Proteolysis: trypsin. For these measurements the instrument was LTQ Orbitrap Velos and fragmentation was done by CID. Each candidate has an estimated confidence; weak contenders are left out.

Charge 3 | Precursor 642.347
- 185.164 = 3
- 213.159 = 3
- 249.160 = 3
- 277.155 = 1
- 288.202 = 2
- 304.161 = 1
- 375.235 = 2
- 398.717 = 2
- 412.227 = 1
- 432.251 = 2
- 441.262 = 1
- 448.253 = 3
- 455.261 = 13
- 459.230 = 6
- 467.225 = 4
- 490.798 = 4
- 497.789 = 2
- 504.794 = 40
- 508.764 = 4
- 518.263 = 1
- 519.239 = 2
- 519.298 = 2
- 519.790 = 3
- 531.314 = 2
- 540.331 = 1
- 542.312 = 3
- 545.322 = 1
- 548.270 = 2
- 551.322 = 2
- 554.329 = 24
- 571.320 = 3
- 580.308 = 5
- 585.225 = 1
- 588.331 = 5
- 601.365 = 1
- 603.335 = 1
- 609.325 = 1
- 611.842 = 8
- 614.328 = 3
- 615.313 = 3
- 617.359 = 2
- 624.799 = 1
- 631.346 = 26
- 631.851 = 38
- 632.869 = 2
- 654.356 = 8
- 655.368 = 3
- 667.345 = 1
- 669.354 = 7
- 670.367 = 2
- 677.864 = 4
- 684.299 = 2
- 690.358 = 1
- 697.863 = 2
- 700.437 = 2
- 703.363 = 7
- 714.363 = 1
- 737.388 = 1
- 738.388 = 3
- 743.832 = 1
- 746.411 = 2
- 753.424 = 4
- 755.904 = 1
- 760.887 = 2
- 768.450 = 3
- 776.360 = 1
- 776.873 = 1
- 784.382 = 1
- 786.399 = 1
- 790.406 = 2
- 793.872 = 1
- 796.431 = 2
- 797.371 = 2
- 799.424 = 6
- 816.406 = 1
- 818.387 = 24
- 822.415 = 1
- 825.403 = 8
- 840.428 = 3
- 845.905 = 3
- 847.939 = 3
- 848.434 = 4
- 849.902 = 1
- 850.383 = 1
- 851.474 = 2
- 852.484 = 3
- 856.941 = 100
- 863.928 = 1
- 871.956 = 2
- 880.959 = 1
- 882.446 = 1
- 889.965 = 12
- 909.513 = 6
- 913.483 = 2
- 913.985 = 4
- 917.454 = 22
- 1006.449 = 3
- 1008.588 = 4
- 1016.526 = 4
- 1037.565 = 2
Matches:
- VIDSRPQIVVDDGGDLVK - near certain, 99%
Mods: none
Cleavages seen: 14 of 17
Measured neutral mass: 1924.019 Da
Labelled peaks: a(2) 185.164 | b(2) 213.159 | b(5)-H2O²⁺ 277.155 | b(7)²⁺ 398.717 | b(8)²⁺ 455.261 | y(9)²⁺ 459.230 | b(9)²⁺ 504.794 | y(10)²⁺ 508.764 | y(5) 531.314 | b(10)-H2O²⁺ 545.322 | b(10)²⁺ 554.329 | b(5) 571.320 | y(6) 588.331 | b(11)-NH3²⁺ 603.335 | y(17)³⁺ 609.325 | b(11)²⁺ 611.842 | b(12)²⁺ 669.354 | y(13)²⁺ 677.864 | b(13)²⁺ 697.863 | y(7) 703.363 | y(14)²⁺ 755.904 | b(7) 796.431 | y(15)²⁺ 799.424 | y(8) 818.387 | b(16)²⁺ 840.428 | y(16)-H2O²⁺ 847.939 | y(16)-NH3²⁺ 848.434 | y(16)²⁺ 856.941 | b(17)-H2O²⁺ 880.959 | b(17)²⁺ 889.965 | b(8) 909.513 | y(17)²⁺ 913.483 | y(17)²⁺ 13C 913.985 | y(9) 917.454 | b(9) 1008.588 | y(10) 1016.526